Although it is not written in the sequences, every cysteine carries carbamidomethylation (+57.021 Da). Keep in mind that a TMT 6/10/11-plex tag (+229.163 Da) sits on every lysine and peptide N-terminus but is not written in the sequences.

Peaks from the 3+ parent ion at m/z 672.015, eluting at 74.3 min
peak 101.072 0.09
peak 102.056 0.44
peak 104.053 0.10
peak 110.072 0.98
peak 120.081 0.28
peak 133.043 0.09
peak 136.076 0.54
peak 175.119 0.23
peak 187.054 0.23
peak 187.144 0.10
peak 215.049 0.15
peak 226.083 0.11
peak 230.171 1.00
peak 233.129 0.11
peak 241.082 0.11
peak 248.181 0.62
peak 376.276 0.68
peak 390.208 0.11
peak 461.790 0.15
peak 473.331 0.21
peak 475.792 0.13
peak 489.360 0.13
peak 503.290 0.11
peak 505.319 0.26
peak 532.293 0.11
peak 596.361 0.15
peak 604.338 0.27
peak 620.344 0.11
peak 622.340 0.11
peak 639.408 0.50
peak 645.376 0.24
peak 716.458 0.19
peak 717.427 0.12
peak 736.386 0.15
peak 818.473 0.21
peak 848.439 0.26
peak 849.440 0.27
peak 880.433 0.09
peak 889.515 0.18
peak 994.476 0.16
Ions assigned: 175.119 (y_1 +R), 390.208 (y_4 +SGA), 503.290 (y_5 +I), 604.338 (y_6 +T), 717.427 (y_7 +L), 818.473 (y_8 +T), 889.515 (y_9 +A), 622.340 (b_4), 736.386 (b_5 +N), 880.433 (b_7 +SG), 994.476 (b_8 +N), 104.053 (imm M), 120.081 (imm F), 230.171 (whole tag)
Matches:
1. FSGTNSGNMATLTISGAR: confident, 99%
Chemical formula: C81[13C]4H141N24[15N]O29S
Protein: Ig-like domain-containing protein (A0ABI7YVB0)
Species: Felis catus

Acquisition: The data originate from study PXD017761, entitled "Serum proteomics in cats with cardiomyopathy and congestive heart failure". Sample organism: Felis catus. Digestion of the proteins employed trypsin. Analysis was carried out on Q Exactive.